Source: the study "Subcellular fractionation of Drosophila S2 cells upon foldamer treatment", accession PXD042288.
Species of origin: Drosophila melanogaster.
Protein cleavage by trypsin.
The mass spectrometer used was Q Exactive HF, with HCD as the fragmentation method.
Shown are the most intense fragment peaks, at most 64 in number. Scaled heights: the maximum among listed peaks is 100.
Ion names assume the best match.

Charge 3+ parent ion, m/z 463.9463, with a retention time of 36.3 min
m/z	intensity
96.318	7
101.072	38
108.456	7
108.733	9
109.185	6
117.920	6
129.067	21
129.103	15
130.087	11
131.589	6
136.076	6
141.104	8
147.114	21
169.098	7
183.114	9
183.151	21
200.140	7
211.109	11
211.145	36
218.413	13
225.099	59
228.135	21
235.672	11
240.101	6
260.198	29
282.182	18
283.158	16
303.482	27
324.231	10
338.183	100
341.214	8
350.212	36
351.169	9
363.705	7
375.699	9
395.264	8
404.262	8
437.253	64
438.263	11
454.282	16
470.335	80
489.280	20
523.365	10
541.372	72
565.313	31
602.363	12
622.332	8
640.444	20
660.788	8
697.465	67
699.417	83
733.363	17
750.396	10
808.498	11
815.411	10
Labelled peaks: y1 = 147.114 | y2 = 260.198 | y4 = 470.335 | y4++ = 235.672 | y5 = 541.372 | y6 = 640.444 | y7 = 697.465 | b2 = 225.099 | b3 = 338.183 | b4 = 437.253 | b5 = 565.313 | b5++ = 283.158 | b7 = 750.396 | b7++ = 375.699 | y1-H2O = 129.103 | y1-NH3 = 130.087 | y8-NH3 = 808.498 | b7-NH3 = 733.363 | AP-CO internal = 141.104 | AP internal = 169.098 | PI-CO internal = 183.151 | VQ-CO internal = 200.140 | PI internal = 211.145 | VQ internal = 228.135 | API internal = 282.182 | PII internal = 324.231 | APII internal = 395.264 | Imm-Q = 101.072
Candidate: SHIVQQGVAPIIK
Reliability: almost certain
PTMs: none; Precursor mass error: +2.2 ppm; Matched intensity: 68%; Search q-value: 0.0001; From protein: Armadillo repeat-containing protein 6 homolog (CG5721, Q7K486); Protein positions: 324-336; Neutral mass: 1388.817 Da